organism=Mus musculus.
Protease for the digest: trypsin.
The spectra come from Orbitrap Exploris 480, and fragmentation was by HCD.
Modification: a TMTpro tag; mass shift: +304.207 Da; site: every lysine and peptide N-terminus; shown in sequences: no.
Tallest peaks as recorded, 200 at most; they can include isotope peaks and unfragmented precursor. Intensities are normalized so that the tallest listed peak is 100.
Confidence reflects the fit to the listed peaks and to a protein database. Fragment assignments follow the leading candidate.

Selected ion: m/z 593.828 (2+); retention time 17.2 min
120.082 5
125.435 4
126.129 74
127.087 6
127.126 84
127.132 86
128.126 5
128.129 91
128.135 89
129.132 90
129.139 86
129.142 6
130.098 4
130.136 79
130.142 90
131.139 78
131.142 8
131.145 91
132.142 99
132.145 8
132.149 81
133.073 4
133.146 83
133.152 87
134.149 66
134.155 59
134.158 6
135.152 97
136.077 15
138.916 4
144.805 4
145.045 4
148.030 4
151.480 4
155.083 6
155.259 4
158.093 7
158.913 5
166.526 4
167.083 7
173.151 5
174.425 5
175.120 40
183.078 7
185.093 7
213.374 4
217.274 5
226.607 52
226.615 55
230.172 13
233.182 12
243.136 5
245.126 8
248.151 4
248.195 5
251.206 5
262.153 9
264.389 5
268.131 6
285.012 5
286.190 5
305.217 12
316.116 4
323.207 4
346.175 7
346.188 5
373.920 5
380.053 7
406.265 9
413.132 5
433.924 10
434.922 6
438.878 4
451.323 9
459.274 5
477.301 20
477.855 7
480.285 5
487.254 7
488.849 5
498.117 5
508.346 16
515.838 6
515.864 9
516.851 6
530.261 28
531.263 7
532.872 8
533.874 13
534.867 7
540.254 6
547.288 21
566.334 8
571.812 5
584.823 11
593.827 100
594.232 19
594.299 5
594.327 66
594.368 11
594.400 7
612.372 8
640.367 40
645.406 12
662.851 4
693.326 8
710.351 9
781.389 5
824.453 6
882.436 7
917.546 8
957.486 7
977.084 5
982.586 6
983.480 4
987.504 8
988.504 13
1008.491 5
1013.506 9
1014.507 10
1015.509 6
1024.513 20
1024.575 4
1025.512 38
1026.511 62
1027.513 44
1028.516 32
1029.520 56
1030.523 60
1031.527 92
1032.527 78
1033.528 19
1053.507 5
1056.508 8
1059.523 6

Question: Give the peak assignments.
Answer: 126.129 -> reporter ion, 127.126 -> reporter ion, 127.132 -> reporter ion, 128.126 -> reporter ion, 128.129 -> reporter ion, 128.135 -> reporter ion, 129.132 -> reporter ion, 129.139 -> reporter ion, 129.142 -> reporter ion, 130.136 -> reporter ion, 130.142 -> reporter ion, 131.139 -> reporter ion, 131.142 -> reporter ion, 131.145 -> reporter ion, 132.142 -> reporter ion, 132.145 -> reporter ion, 132.149 -> reporter ion, 133.146 -> reporter ion, 133.152 -> reporter ion, 134.149 -> reporter ion, 134.155 -> reporter ion, 134.158 -> reporter ion, 135.152 -> reporter ion, 136.077 -> Imm-Y, 158.093 -> y1-NH3, 175.120 -> y1, 245.126 -> y2-NH3, 262.153 -> y2, 305.217 -> cleaved tag, 346.175 -> y3-NH3, 406.265 -> b1, 477.301 -> b2, 530.261 -> y5-NH3, 531.263 -> y5-NH3+i, 547.288 -> y5, 584.823 -> prec-H2O^2, 593.827 -> prec^2, 594.327 -> prec^2+i, 612.372 -> a3, 640.367 -> b3, 693.326 -> y6-NH3, 710.351 -> y6, 781.389 -> y7, 824.453 -> b5

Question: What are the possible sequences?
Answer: TAYPSTSR 99%